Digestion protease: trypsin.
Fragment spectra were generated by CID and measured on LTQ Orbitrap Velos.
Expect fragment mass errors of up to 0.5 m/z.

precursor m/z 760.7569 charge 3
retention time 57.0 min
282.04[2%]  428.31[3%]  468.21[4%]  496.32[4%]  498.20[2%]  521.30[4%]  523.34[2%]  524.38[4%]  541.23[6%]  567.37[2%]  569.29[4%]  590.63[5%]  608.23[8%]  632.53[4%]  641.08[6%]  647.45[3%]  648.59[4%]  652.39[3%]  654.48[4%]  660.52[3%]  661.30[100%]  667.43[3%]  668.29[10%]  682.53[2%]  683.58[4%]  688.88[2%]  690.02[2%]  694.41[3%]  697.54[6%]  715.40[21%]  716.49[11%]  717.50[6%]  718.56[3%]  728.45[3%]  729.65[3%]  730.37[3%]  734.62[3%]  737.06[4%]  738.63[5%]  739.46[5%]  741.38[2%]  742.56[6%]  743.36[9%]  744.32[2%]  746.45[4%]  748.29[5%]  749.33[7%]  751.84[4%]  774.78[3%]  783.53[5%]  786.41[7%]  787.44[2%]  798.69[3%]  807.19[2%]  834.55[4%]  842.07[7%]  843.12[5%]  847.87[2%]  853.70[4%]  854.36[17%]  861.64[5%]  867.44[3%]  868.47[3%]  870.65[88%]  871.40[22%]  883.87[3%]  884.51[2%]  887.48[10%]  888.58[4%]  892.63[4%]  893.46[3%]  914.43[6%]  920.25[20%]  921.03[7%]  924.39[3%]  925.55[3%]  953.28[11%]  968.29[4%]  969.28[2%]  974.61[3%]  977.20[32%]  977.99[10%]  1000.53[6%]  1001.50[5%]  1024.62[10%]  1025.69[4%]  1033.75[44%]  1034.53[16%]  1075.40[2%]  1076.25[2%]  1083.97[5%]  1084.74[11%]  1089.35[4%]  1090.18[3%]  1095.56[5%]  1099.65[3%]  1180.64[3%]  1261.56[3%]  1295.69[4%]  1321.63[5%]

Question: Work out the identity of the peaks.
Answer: 715.40 y7, 786.41 y8, 887.48 y9, 1000.53 y10, 1099.65 y11, 1295.69 y13, 870.65 y17^2+, 920.25 y18^2+, 977.20 y19^2+, 1033.75 y20^2+, 1024.62 y20-H2O^2+, 743.36 b7-H2O, 716.49 y7 M+1, 787.44 y8 M+1, 888.58 y9 M+1, 1001.50 y10 M+1

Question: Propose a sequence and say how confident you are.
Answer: ITLNVGYSHPVVLTAPEGVSVK, probability 99%

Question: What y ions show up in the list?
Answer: y7, y8, y9, y10, y11, y13, y17, y18, y19 and y20.

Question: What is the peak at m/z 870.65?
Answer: m/z 870.65 corresponds to y17^2+, i.e. the last 17 residues (GYSHPVVLTAPEGVSVK), charge 2+.